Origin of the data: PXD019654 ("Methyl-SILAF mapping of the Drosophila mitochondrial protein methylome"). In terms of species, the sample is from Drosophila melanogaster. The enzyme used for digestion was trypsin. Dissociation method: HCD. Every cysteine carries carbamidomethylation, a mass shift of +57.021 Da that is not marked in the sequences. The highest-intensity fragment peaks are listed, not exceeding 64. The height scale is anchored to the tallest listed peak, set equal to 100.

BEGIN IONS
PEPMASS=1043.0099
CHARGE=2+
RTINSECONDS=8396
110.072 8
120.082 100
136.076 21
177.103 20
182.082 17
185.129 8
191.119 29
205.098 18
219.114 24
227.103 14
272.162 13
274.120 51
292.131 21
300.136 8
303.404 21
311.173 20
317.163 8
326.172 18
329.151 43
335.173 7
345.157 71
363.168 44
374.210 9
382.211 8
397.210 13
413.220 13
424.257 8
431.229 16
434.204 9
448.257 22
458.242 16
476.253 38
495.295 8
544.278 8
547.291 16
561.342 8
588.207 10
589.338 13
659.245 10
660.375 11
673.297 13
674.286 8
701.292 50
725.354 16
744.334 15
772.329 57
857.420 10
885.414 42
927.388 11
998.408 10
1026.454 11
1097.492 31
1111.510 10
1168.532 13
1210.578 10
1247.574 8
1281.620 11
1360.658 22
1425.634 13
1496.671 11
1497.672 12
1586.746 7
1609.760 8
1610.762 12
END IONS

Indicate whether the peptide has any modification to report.
Modifications to report: none.

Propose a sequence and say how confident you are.
GFSAILAGDYDHLPEVAFY
P(correct): 99%
Close rivals: n/a

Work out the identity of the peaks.
182.082 -> y1; 329.151 -> y2; 725.354 -> y6; 1425.634 -> y12; 1496.671 -> y13; 1609.760 -> y14; 205.098 -> b2; 292.131 -> b3; 363.168 -> b4; 476.253 -> b5; 589.338 -> b6; 660.375 -> b7; 1247.574 -> b12; 1360.658 -> b13; 1586.746 -> b15; 274.120 -> b3-H2O; 345.157 -> b4-H2O; 458.242 -> b5-H2O; 177.103 -> a2; 335.173 -> a4; 448.257 -> a5; 561.342 -> a6; 185.129 -> int. AI; 191.119 -> int. AF-CO; 219.114 -> int. AF; 227.103 -> int. PE; 272.162 -> int. SAI; 326.172 -> int. PEV; 397.210 -> int. PEVA; 544.278 -> int. PEVAF; 110.072 -> imm. H; 120.082 -> imm. F; 136.076 -> imm. Y; 1497.672 -> y13 13C; 1610.762 -> y14 13C

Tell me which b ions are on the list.
b2, b3, b4, b5, b6, b7, b12, b13 and b15.

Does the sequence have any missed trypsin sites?
None present.

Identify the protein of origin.
ATP synthase subunit beta, mitochondrial (ATPsynbeta, Q05825), residues 467 to 485; the same sequence is also encoded elsewhere (other genes: 1).